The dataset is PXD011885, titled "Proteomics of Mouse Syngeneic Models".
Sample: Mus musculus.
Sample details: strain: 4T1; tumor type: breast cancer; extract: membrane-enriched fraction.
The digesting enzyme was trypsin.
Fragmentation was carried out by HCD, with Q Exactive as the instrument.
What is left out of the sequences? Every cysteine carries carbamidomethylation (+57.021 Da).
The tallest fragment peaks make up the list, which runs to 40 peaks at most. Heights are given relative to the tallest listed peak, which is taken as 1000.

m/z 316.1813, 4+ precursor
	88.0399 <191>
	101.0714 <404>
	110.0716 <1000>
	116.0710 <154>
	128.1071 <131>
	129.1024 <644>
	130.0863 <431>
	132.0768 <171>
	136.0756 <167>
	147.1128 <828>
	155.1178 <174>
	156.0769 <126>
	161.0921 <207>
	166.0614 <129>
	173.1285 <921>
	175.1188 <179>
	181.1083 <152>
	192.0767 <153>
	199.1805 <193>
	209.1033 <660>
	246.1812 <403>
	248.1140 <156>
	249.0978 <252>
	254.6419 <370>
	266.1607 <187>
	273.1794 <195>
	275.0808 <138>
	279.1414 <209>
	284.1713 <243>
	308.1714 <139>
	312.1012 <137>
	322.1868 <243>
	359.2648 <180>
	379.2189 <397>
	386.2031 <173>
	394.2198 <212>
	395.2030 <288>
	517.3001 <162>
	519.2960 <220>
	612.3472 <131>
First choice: TVAHIQTVQHK (0.90)
Modifications: none | Matched intensity: 50% | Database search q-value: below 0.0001 | Species: Mus musculus | Stretches of unproven order: T1-Q6, T7-Q9
Fragment ions: 110.0716 (immonium H) | 173.1285 (a2) | 147.1128 (y1) | 129.1024 (y1-H2O) | 130.0863 (y1-NH3) | 101.0714 (immonium Q) | 395.2030 (y3-NH3) | 284.1713 (y2) | 322.1868 (int(AHI)) | 394.2198 (y3-H2O) | 266.1607 (y2-H2O) | 308.1714 (int(VAH)) | 612.3472 (y5)